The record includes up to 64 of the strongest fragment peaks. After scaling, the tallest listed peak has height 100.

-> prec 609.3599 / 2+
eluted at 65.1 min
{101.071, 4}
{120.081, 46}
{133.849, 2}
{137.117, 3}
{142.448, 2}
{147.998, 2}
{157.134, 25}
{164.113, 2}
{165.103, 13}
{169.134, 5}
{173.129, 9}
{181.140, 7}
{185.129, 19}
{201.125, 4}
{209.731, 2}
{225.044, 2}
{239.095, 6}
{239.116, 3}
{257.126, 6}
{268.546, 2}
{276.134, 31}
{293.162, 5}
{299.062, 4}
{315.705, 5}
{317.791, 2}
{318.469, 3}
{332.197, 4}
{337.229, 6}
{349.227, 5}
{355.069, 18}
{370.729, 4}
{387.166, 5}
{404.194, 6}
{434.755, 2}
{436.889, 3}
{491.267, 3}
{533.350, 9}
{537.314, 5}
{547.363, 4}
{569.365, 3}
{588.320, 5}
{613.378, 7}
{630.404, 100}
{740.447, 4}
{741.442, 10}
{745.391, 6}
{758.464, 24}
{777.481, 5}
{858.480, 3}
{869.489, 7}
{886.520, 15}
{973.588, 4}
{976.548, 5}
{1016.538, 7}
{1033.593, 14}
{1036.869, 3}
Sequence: AIFQQPPVGVR[+6.0201] - 99%
Theoretical neutral mass: 1216.7024 Da; Mass error: +2.4 ppm; Matched intensity: 70%; Bonds covered: 7 of 10; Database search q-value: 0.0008; Protein's organism: Homo sapiens; Precursor neutral mass: 1216.705 Da; Order taken from the database: A1-I2, P7-V8, G9-V10
Explained peaks: 101.071 Q immonium | 120.081 F immonium | 157.134 a2 | 164.113 y1-NH3 | 181.140 y1 | 185.129 b2 | 257.126 QQ internal | 276.134 FQ internal | 315.705 y6(2+) | 332.197 b3 | 337.229 y3 | 404.194 FQQ internal | 533.350 y5 | 588.320 b5 | 613.378 y6-NH3 | 630.404 y6 | 741.442 y7-NH3 | 758.464 y7 | 869.489 y8-NH3 | 886.520 y8 | 1033.593 y9

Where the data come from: The sample material stems from Homo sapiens. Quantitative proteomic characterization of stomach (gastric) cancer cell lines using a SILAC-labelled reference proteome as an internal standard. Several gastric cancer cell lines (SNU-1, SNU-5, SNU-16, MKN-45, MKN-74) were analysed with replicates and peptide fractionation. Sample conditions: strain: MKN-45; material: cells; health: stomach cancer; fraction: fraction 7. The proteins had been digested by trypsin. Tandem mass spectra were obtained on Q Exactive by means of HCD fragmentation.